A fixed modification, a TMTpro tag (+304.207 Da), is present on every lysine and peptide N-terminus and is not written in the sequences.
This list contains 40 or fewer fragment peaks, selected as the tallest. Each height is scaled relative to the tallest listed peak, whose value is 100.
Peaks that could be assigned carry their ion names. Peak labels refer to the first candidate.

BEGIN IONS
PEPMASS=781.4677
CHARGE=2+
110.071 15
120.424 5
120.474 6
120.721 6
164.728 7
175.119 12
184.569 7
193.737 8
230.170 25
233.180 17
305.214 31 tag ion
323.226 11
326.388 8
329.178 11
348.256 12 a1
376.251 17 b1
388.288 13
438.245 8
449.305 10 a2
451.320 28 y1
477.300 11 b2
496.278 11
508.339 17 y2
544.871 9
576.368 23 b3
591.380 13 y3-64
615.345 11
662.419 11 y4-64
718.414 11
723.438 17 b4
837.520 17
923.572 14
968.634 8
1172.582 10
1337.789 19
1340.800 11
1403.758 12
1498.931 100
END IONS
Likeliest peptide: ATVFLAM(ox)GK (firm, 99%)
Monoisotopic mass: 1560.9195 Da
Organism: Mus musculus
Residues whose order the peaks leave open: L5-M7

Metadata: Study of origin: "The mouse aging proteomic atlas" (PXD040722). Taxon: Mus musculus. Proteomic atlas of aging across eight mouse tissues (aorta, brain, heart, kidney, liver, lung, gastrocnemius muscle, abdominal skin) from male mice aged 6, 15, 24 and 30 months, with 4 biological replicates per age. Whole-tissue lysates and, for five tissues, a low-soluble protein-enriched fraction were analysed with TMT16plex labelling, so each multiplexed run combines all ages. Sample conditions: strain: C57BL/6J; genotype: wild type; mixed in run: ages 6, 15, 24 and 30 months. Digestion of the proteins employed trypsin. MS/MS acquired on Orbitrap Fusion Lumos.